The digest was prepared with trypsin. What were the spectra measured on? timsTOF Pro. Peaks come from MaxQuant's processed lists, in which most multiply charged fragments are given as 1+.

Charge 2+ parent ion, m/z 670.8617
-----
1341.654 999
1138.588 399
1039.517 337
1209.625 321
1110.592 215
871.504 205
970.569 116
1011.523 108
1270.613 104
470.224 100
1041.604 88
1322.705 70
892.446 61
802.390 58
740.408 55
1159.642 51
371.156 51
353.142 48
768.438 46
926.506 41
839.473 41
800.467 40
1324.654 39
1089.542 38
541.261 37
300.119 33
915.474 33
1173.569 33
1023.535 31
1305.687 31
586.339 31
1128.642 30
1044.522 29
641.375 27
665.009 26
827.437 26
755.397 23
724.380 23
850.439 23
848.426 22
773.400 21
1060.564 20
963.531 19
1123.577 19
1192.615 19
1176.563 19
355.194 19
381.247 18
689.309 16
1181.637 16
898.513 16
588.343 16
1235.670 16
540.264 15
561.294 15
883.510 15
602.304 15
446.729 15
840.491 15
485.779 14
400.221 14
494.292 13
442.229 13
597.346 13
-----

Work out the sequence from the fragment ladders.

A neutral mass of 1339.709 Da follows from the precursor at m/z 670.8617 with charge 2+.

Take water plus a proton (19.018) as the start and read the y series from the C-terminus:
y(n) 586.339: +567.321 = residues not identified by this step
y(n) 800.467: +214.128 = possibly L/I + T
y(n) 871.504: +71.037 = A
y(n) 970.569: +99.065 = V
y(n) 1041.604: +71.035 = A
y(n) 1128.642: +87.038 = S
End of the y ladder to MH+: 212.07 = possibly D + P

b series, read from the N-terminus, starting from a proton (1.007):
b(n) 300.119: +299.112 = residues not identified by this step
b(n) 371.156: +71.037 = A
b(n) 470.224: +99.068 = V
b(n) 541.261: +71.037 = A
b(n) 755.397: +214.136 = possibly L/I + T
b(n) 892.446: +137.049 = H
b(n) 1039.517: +147.071 = F
b(n) 1138.588: +99.071 = V
b(n) 1209.625: +71.037 = A
Gap from the last b ion to MH+ - H2O: 113.08 = L/I

Reading, N- to C-terminus: <212.07>SAVA<214.136>HFVAL (unresolved stretches are given as masses). Each L may be isoleucine.

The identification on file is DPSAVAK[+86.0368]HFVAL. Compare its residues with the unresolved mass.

DP accounts for the 212.07 gap (calc. 212.080).
K[+86.0368] accounts for the 214.136 gap (calc. 214.132).
Calculated mass 1339.714 Da; observed 1339.709 Da.

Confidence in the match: highly likely, 90%
Fragment ions:
b(3)	300.119
b(4)-H2O	353.142
b(4)	371.156
a(5)	442.229
b(8) 2+	446.729
b(5)	470.224
b(6)	541.261
y(5)	586.339
b(7)	755.397
y(6)	800.467
y(7)	871.504
b(8)	892.446
y(8)	970.569
a(9)	1011.523
b(9)	1039.517
y(9)	1041.604
a(10)	1110.592
y(10)	1128.642
b(10)	1138.588
a(11)	1181.637
b(11)	1209.625